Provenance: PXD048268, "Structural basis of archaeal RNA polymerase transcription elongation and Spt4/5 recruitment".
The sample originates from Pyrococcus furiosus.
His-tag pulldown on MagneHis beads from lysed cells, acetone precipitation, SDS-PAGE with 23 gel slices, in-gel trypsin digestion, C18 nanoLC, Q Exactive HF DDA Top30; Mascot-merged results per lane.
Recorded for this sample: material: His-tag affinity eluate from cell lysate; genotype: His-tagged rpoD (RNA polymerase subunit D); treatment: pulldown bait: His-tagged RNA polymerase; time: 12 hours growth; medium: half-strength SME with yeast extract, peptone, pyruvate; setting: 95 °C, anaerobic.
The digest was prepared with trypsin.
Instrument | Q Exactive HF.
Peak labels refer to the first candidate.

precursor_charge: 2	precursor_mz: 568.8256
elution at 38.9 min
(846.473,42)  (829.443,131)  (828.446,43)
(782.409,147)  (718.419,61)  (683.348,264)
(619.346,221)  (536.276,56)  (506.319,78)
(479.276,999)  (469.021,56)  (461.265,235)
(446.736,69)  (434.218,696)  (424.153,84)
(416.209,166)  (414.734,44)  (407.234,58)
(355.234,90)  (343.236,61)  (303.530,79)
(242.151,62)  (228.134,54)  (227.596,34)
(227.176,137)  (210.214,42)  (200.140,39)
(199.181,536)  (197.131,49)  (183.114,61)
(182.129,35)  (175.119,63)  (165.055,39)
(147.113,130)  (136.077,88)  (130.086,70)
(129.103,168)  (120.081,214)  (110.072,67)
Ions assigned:
- 120.08: immonium F
- 129.10: y1-H2O
- 130.09: y1-NH3
- 147.11: y1
- 199.18: a2
- 227.18: b2
- 343.24: y3-CH4SO
- 355.23: b3
- 407.23: y3
- 424.15: internal-FEM[Oxidation]
- 446.74: y7-H2O++
- 536.28: y4
- 619.35: y5-CH4SO
- 683.35: y5
- 718.42: y6-CH4SO
- 782.41: y6
- 846.47: y7-CH4SO
Peptide: ILQVFEM[Oxidation]IK - confident
Mods: oxidation on M7
Formula: C53H89N11O14S
Calculated monoisotopic mass: 1135.6311 Da
Precursor error: +4.9 ppm
Share of listed intensity explained: 43%
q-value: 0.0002
Protein: tRNA(Ile2) 2-agmatinylcytidine synthetase TiaS (tiaS, A0A5C0XU96)
Species: Pyrococcus furiosus
Measured neutral mass: 1135.637 Da